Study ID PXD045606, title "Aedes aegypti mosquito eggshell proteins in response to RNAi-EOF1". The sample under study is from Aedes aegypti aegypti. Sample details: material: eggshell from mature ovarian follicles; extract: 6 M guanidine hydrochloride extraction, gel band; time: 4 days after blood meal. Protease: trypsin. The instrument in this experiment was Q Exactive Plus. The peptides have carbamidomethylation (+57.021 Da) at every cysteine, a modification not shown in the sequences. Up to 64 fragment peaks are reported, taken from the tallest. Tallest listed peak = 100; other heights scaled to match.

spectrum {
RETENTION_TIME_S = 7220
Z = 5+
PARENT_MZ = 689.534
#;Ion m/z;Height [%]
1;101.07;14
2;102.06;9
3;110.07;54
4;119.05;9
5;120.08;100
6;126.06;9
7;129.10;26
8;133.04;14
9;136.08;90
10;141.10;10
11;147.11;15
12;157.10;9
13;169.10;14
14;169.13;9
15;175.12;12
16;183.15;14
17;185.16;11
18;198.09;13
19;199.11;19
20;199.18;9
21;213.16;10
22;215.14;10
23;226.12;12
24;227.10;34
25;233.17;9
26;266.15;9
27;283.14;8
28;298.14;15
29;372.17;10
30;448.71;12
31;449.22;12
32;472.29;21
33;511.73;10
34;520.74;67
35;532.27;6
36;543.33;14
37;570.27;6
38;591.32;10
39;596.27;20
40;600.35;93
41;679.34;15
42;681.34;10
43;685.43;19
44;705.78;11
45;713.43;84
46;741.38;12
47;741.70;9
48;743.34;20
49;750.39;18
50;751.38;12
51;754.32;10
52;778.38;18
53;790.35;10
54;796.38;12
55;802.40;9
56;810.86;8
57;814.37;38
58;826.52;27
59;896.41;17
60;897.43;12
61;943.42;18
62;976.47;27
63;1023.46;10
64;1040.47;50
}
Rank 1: RTTLAGIICANVDHKEDFYQAPEAFM[+15.9949]QSSK
Probability: 90%
Monoisotopic mass: 3442.6286 Da; Intensity explained: 75%; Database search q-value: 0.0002; From protein: Uncharacterized protein (5564679, A0A1S4F7G0); Residues: 736-765; Measured neutral mass: 3442.634 Da; Order not shown by the fragments: R1-L4, C9-F18, Y19-Q20, M26-S29
Annotated peaks: 101.07: Q immonium, 102.06: E immonium, 110.07: H immonium, 120.08: F immonium, 129.10: y1-H2O, 133.04: C(cam) immonium, 136.08: Y immonium, 141.10: int(AP-CO), 147.11: y1, 169.10: int(AP), 199.11: int(PE-CO), 215.14: int(TL), 227.10: int(PE), 298.14: int(APE), 372.17: y6++, 472.29: b4, 511.73: y9-H2O++, 520.74: y9++, 532.27: y5-CH4SO, 543.33: b5, 596.27: y5, 600.35: b6, 679.34: y6-CH4SO, 681.34: b18+++, 685.43: a7, 713.43: b7, 743.34: y6, 778.38: b20+++, 814.37: y7, 826.52: b8, 943.42: y8, 976.47: y9-CH4SO, 1040.47: y9